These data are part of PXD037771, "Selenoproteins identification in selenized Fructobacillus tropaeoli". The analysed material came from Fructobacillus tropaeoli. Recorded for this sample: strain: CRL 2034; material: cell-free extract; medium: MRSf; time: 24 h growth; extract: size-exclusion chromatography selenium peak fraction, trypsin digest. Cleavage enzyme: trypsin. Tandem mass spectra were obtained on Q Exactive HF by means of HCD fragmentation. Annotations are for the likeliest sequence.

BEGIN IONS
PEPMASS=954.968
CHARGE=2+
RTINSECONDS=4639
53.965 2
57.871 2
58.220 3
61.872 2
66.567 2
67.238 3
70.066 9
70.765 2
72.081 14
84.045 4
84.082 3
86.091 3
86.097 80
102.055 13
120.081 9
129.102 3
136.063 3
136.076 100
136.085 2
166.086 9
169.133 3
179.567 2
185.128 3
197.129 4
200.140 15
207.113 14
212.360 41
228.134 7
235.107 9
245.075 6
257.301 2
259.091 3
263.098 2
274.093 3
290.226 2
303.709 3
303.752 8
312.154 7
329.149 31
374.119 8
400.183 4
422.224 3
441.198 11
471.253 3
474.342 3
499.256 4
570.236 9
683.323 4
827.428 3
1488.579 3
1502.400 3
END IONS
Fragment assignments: 166.09 y1 +F | 329.15 y2 +Y | 228.13 b2 +NI | 400.18 b4 +GD | 499.26 b5 +V | 827.43 b8 +TNL | 200.14 a2 | 471.25 a5 | 169.13 PV-CO internal | 185.13 LA internal | 197.13 PV internal | 207.11 AY-CO internal | 235.11 AY internal | 245.08 DE internal | 259.09 EE internal | 312.15 PVD internal | 374.12 DEE internal | 441.20 PVDE internal | 570.24 PVDEE internal | 683.32 PVDEEL internal | 70.07 Imm-P | 72.08 Imm-V | 84.05 Imm-E-H2O | 86.10 Imm-L/I | 102.06 Imm-E | 120.08 Imm-F | 136.08 Imm-Y
Top candidate: NIGDVTNLPVDEELAYF
Reliability: low